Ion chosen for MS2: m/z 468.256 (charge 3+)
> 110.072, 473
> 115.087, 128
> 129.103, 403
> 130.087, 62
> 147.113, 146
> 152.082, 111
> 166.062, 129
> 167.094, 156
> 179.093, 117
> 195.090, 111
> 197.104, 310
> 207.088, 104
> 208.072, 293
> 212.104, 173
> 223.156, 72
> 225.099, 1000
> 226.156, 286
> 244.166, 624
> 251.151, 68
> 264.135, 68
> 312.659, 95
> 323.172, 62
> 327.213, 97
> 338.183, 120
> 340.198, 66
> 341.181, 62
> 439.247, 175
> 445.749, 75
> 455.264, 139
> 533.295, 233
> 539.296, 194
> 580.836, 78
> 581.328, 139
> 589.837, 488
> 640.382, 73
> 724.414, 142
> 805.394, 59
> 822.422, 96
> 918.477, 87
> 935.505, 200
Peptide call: SHLGRPDGKPNPK
Confidence in the match: 99%
Formula: C60H99N21O18
Calculated mass: 1401.7477 Da
Explained intensity: 72%
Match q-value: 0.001
Protein: Phosphoglycerate kinase (pgk-1, P38667)
Position in protein: 63-75
Organism: Neurospora crassa
Neutral mass: 1401.746 Da
Residues whose order the peaks leave open: G4-D7, G8-K9, P10-N11
Peak assignments:
b2	225.099
y2	244.166
y11²⁺	589.837
imm(H)	110.072
y1-H2O	129.103
a2	197.104
y2-H2O	226.156
y10²⁺	533.295
y12³⁺	439.247
internal-PN	212.104
y1	147.113
y11-NH3²⁺	581.328
y4	455.264
b3	338.183
b2-H2O	207.088
internal-LGR	327.213
y11-H2O²⁺	580.836
y6	640.382
internal-HL-CO	223.156
internal-HL	251.151
y3-H2O	340.198
y3-NH3	341.181
y1-NH3	130.087

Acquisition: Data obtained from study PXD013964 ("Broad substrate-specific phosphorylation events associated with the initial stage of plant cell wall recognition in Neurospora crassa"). The origin of the sample is Neurospora crassa. Protease for the digest: trypsin. The peptides were measured on Q Exactive.